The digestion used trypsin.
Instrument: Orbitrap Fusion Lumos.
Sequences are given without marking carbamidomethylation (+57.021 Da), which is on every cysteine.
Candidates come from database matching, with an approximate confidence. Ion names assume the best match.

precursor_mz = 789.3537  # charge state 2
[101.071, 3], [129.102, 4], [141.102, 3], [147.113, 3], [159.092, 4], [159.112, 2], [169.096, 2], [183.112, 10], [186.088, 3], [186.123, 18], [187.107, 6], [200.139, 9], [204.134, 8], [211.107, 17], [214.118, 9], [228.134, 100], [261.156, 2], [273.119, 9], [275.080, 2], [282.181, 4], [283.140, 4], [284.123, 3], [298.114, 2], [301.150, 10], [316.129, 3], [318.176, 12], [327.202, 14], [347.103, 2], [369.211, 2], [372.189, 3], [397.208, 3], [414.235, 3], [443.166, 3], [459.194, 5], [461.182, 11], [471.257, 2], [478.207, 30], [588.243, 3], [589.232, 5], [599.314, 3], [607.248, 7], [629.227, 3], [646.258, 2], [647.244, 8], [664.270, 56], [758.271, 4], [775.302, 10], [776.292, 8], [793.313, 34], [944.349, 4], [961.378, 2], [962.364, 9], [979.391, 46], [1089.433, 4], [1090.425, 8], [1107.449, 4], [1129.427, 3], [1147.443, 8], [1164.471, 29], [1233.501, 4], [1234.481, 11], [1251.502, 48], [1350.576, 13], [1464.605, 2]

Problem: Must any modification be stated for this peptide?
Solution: No, none.

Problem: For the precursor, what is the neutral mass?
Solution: Evaluating 2 × (m/z − 1.00728) gives 1576.693 Da.

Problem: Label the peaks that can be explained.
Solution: 147.113: y1, 204.134: y2, 318.176: y3, 478.207: y4, 607.248: y5, 664.270: y6, 793.313: y7, 979.391: y8, 1107.449: y9, 1164.471: y10, 1251.502: y11, 1350.576: y12, 1464.605: y13, 228.134: b2, 327.202: b3, 414.235: b4, 471.257: b5, 599.314: b6, 129.102: y1-18, 186.123: y2-18, 187.107: y2-17, 301.150: y3-17, 461.182: y4-17, 646.258: y6-18, 647.244: y6-17, 775.302: y7-18, 776.292: y7-17, 961.378: y8-18, 962.364: y8-17, 1089.433: y9-18, 1090.425: y9-17, 1147.443: y10-17, 1233.501: y11-18, 1234.481: y11-17, 211.107: b2-17, 397.208: b4-17, 200.139: a2, 186.088: internal GQ, 214.118: internal NV, 273.119: internal SGQ, 275.080: internal CN, 316.129: internal WE, 347.103: internal GEC, 372.189: internal VSGQ, 459.194: internal SGQW, 101.071: imm(Q), 159.092: imm(W)

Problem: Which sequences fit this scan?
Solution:
1. INVSGQWEGECNGK (0.99)